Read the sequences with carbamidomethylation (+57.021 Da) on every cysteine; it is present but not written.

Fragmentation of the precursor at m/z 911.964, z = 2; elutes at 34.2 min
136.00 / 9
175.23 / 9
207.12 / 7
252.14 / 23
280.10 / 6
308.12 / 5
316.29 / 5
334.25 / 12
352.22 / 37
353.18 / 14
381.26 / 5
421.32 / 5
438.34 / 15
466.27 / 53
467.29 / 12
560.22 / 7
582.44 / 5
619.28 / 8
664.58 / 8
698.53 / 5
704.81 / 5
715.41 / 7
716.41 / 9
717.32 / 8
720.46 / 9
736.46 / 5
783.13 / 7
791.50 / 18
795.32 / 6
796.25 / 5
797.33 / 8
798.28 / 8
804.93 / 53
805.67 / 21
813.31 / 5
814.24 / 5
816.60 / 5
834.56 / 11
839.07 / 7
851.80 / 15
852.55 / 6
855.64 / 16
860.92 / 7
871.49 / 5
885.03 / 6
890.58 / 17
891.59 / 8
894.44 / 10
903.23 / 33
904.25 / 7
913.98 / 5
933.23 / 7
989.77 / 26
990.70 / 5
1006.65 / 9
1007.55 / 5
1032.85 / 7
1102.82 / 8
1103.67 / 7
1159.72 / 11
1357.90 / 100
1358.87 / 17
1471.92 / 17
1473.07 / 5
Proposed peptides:
- ITHNPTGIVVACQQER - secure
Modifications: only the fixed ones | Matched intensity: 64% | Backbone bonds with an ion: 11 of 15 | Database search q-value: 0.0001 | Organism: Methylorubrum extorquens | Precursor neutral mass: 1821.913 Da | Residues whose order the peaks leave open: P5-T6, C12-E15
Fragment ions: 175.23 is y1 | 720.46 is y5 | 791.50 is y6 | 890.58 is y7 | 989.77 is y8 | 1102.82 is y9 | 1159.72 is y10 | 1357.90 is y12 | 1471.92 is y13 | 736.46 is y13^2 | 804.93 is y14^2 | 855.64 is y15^2 | 352.22 is b3 | 466.27 is b4 | 664.58 is b6 | 834.56 is b8 | 1032.85 is b10 | 334.25 is b3-H2O | 816.60 is b8-H2O | 438.34 is a4 | 903.23 is p-H2O^2 | 467.29 is b4 isotope | 891.59 is y7 isotope | 990.70 is y8 isotope | 1358.87 is y12 isotope | 1473.07 is y13 isotope

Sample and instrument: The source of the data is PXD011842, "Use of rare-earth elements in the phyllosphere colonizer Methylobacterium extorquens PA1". Origin (species): Methylorubrum extorquens PA1. Sample conditions: strain: PA1; material: bacterial cells. Enzyme used for proteolysis: trypsin. Acquisition details: instrument Orbitrap Fusion, fragmentation HCD. Fragment m/z values are accurate only to about 0.5.